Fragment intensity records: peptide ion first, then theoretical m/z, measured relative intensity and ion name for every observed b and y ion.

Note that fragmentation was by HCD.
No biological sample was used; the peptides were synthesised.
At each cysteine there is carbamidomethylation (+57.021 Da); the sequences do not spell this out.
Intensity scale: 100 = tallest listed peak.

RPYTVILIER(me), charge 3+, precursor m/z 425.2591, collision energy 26
544.345 : 100 <y4>
617.341 : 95 <b5>
431.261 : 71 <y3>
730.425 : 44 <b6>
657.429 : 35 <y5>
518.272 : 33 <b4>
318.177 : 24 <y2>
189.135 : 14 <y1>
843.509 : 8 <b7>
272.676 : 6 <y4²⁺>
329.218 : 4 <y5²⁺>
417.224 : 4 <b3>
216.134 : 3 <y3²⁺>
254.161 : 3 <b2>
756.498 : 2 <y6>
309.174 : 1 <b5²⁺>
365.716 : 1 <b6²⁺>
422.258 : 1 <b7²⁺>

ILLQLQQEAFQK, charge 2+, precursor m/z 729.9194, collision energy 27
227.175 : 100 <b2>
147.113 : 85 <y1>
991.521 : 75 <y8>
878.437 : 58 <y7>
1119.579 : 57 <y9>
616.835 : 56 <y10²⁺>
1232.663 : 44 <y10>
750.378 : 40 <y6>
560.293 : 38 <y9²⁺>
493.277 : 30 <y4>
468.318 : 29 <b4>
422.240 : 27 <y3>
622.320 : 16 <y5>
340.259 : 11 <b3>
581.402 : 11 <b5>
275.171 : 10 <y2>

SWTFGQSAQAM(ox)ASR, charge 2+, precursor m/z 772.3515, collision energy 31
1022.468 : 100 <y10>
274.119 : 89 <b2>
837.388 : 65 <y8>
1169.537 : 53 <y11>
750.356 : 34 <y7>
551.261 : 32 <y5>
965.447 : 32 <y9>
679.319 : 31 <y6>
1270.584 : 31 <y12>
375.166 : 30 <b3>
175.119 : 19 <y1>
333.188 : 19 <y3>
262.151 : 13 <y2>
480.223 : 10 <y4>
585.272 : 10 <y11²⁺>

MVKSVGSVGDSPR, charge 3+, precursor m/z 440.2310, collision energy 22
531.252 : 100 <y5>
689.365 : 24 <b7>
474.231 : 16 <y4>
544.788 : 16 <y11²⁺>
359.204 : 14 <y3>
594.323 : 11 <y12²⁺>
315.664 : 10 <y6²⁺>
231.116 : 5 <b2>
345.186 : 5 <b7²⁺>
394.720 : 5 <b8²⁺>
630.321 : 5 <y6>
266.130 : 3 <y5²⁺>
272.172 : 3 <y2>
602.333 : 3 <b6>
423.231 : 2 <b9²⁺>
788.433 : 2 <b8>
480.745 : 1 <b10²⁺>

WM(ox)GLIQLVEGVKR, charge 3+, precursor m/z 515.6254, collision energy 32
588.346 : 100 <y5>
687.415 : 66 <y6>
459.304 : 50 <y4>
800.499 : 43 <y7>
606.377 : 28 <y11²⁺>
175.119 : 24 <y1>
745.370 : 24 <b6>
928.557 : 24 <y8>
617.312 : 22 <b5>
679.895 : 20 <y12²⁺>
521.324 : 14 <y9²⁺>
504.228 : 12 <b4>
334.122 : 11 <b2>
344.211 : 11 <y6²⁺>
858.454 : 9 <b7>
230.156 : 8 <y4²⁺>
464.782 : 8 <y8²⁺>
303.214 : 7 <y2>
294.677 : 6 <y5²⁺>
1041.641 : 6 <y9>
400.753 : 5 <y7²⁺>
577.866 : 4 <y10²⁺>

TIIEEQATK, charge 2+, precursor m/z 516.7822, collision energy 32
818.425 : 100 <y7>
705.341 : 37 <y6>
215.139 : 36 <b2>
576.299 : 17 <y5>
147.113 : 9 <y1>
319.198 : 7 <y3>
447.256 : 5 <y4>
248.160 : 4 <y2>
409.716 : 3 <y7²⁺>

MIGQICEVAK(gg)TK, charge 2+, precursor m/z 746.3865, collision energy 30
949.477 : 100 <y7>
1062.561 : 58 <y8>
1247.641 : 51 <y10>
561.336 : 34 <y4>
245.132 : 33 <b2>
430.212 : 23 <b4>
789.446 : 22 <y6>
248.160 : 18 <y2>
490.298 : 18 <y3>
660.404 : 18 <y5>
147.113 : 16 <y1>
624.324 : 12 <y10²⁺>
703.327 : 12 <b6>
931.438 : 10 <b8>
302.153 : 9 <b3>
531.784 : 9 <y8²⁺>
680.866 : 6 <y11²⁺>

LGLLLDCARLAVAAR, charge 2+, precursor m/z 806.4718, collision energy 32
494.279 : 100 <y9²⁺>
175.119 : 31 <y1>
284.197 : 28 <b3>
1437.825 : 15 <b14>
397.281 : 11 <b4>
600.383 : 7 <y6>
317.193 : 6 <y3>
721.419 : 6 <y13²⁺>
487.299 : 5 <y5>
551.793 : 5 <y10²⁺>
1012.561 : 5 <b9>
1196.682 : 5 <b11>
1295.750 : 5 <b12>
171.113 : 4 <b2>
246.156 : 3 <y2>
416.262 : 3 <y4>
510.365 : 3 <b5>
608.335 : 3 <y11²⁺>
664.877 : 3 <y12²⁺>
749.930 : 3 <y14²⁺>
1102.579 : 3 <y10>
1125.645 : 3 <b10>
1366.787 : 3 <b13>
506.784 : 2 <b9²⁺>
563.326 : 2 <b10²⁺>
625.392 : 2 <b6>
648.379 : 2 <b12²⁺>

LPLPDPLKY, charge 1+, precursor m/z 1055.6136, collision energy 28
732.393 : 100 <y6>
520.313 : 82 <y4>
536.308 : 56 <b5>
874.540 : 49 <b8>
746.445 : 23 <b7>
211.144 : 19 <b2>
942.529 : 19 <y8>
845.477 : 18 <y7>
310.176 : 14 <y2>
324.228 : 12 <b3>
633.361 : 4 <b6>
421.281 : 3 <b4>
635.340 : 2 <y5>

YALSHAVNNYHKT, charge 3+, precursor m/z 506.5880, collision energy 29
642.328 : 100 <y11²⁺>
677.847 : 88 <y12²⁺>
235.108 : 69 <b2>
585.786 : 50 <y10²⁺>
542.270 : 44 <y9²⁺>
248.160 : 31 <y2>
643.320 : 21 <b6>
385.219 : 18 <y3>
776.369 : 15 <y6>
946.474 : 13 <y8>
875.437 : 11 <y7>
286.645 : 8 <b5²⁺>
322.164 : 8 <b6²⁺>
473.741 : 6 <y8²⁺>
548.283 : 6 <y4>
662.326 : 6 <y5>
970.474 : 6 <b9>
120.066 : 5 <y1>
388.688 : 4 <y6²⁺>
572.283 : 4 <b5>
348.192 : 3 <b3>
331.666 : 2 <y5²⁺>
428.719 : 2 <b8²⁺>
438.222 : 2 <y7²⁺>
699.849 : 2 <b12²⁺>
742.388 : 2 <b7>
856.431 : 2 <b8>
1083.533 : 2 <y9>
1133.537 : 2 <b10>
274.645 : 1 <y4²⁺>
435.224 : 1 <b4>
1170.565 : 1 <y10>

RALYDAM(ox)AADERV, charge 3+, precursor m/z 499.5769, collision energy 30
690.357 : 100 <b6>
660.331 : 81 <y6>
619.320 : 76 <b5>
589.294 : 55 <y5>
403.230 : 54 <y3>
518.257 : 44 <y4>
419.200 : 18 <b7²⁺>
837.392 : 18 <b7>
341.230 : 13 <b3>
345.682 : 12 <b6²⁺>
504.293 : 11 <b4>
404.187 : 8 <y7²⁺>
274.187 : 6 <y2>
807.367 : 6 <y7>
310.164 : 4 <b5²⁺>
908.429 : 3 <b8>
330.669 : 2 <y6²⁺>
454.718 : 2 <b8²⁺>
118.086 : 1 <y1>
295.151 : 1 <y5²⁺>

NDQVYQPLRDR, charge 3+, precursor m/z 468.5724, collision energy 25
474.257 : 100 <y7²⁺>
523.791 : 86 <y8²⁺>
587.820 : 79 <y9²⁺>
645.333 : 29 <y10²⁺>
230.077 : 16 <b2>
358.136 : 14 <b3>
392.725 : 13 <y6²⁺>
328.696 : 11 <y5²⁺>
175.119 : 7 <y1>
656.384 : 2 <y5>

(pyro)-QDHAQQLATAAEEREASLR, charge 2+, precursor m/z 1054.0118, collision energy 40
364.125 : 100 <b3>
435.162 : 48 <b4>
563.221 : 42 <b5>
175.119 : 31 <y1>
691.279 : 30 <b6>
446.272 : 15 <y4>
940.982 : 10 <y17²⁺>
575.315 : 8 <y5>
804.363 : 8 <b7>
375.235 : 4 <y3>
731.416 : 4 <y6>
860.458 : 4 <y7>
875.401 : 4 <b8>
288.203 : 3 <y2>
872.453 : 2 <y16²⁺>
976.448 : 2 <b9>
1303.660 : 2 <y12>
772.905 : 1 <y14²⁺>
1060.538 : 1 <y9>
1131.575 : 1 <y10>
1232.623 : 1 <y11>
1416.744 : 1 <y13>

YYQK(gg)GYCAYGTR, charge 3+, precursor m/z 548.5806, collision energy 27
567.289 : 100 <y5>
496.251 : 89 <y4>
727.319 : 63 <y6>
333.188 : 57 <y3>
595.275 : 28 <y9²⁺>
947.404 : 26 <y8>
327.134 : 22 <b2>
659.304 : 20 <y10²⁺>
740.836 : 19 <y11²⁺>
364.163 : 16 <y6²⁺>
754.352 : 12 <b5>
917.415 : 11 <b6>
455.193 : 10 <b3>
890.383 : 10 <y7>
175.119 : 9 <y1>
697.330 : 8 <b4>
248.629 : 7 <y4²⁺>
1148.483 : 6 <b8>
276.167 : 5 <y2>
459.211 : 5 <b6²⁺>
1189.542 : 3 <y9>